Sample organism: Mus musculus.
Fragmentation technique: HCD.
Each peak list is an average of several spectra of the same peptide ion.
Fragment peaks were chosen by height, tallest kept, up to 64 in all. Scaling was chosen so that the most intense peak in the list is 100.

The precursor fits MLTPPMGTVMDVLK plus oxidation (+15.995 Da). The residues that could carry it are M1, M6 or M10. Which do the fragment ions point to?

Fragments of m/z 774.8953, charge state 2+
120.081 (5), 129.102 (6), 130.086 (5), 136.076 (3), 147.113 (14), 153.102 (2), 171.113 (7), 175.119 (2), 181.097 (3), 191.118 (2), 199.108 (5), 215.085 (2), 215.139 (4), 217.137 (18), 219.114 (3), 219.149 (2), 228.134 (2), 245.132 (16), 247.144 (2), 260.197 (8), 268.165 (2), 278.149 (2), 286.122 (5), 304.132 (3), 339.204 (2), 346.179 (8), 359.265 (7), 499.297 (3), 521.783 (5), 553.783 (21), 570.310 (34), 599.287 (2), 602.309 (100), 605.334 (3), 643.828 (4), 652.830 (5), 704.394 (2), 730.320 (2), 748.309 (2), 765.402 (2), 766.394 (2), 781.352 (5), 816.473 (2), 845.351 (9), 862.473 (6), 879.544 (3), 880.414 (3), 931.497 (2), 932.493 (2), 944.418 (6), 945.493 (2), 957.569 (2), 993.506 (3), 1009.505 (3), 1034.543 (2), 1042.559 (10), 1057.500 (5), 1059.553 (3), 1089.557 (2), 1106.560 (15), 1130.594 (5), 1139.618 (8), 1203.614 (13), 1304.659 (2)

Assigned site M6: MLTPPM[Oxidation]GTVMDVLK. When tested against y5 at 605.334, y6 at 704.394 and y8 at 862.473, the placement at M6 holds and the placement at M10 does not. It is M6, and not M1, that fits b2 at 245.132, y10++ at 553.783 and y11++ at 602.309.

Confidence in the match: 99%
Fragment assignments: 147.11 y1 | 260.20 y2 | 359.27 y3 | 605.33 y5 | 704.39 y6 | 862.47 y8 | 1009.51 y9 | 1106.56 y10 | 553.78 y10++ | 1203.61 y11 | 602.31 y11++ | 1304.66 y12 | 652.83 y12++ | 245.13 b2 | 346.18 b3 | 129.10 y1-H2O | 130.09 y1-NH3 | 1042.56 y10-CH4SO | 521.78 y10-CH4SO++ | 1139.62 y11-CH4SO | 570.31 y11-CH4SO++ | 643.83 y12-H2O++ | 217.14 a2 | 171.11 internal TP-CO | 181.10 internal TP-H2O | 199.11 internal TP | 215.14 internal LT | 599.29 internal PPM[Oxidation]GTV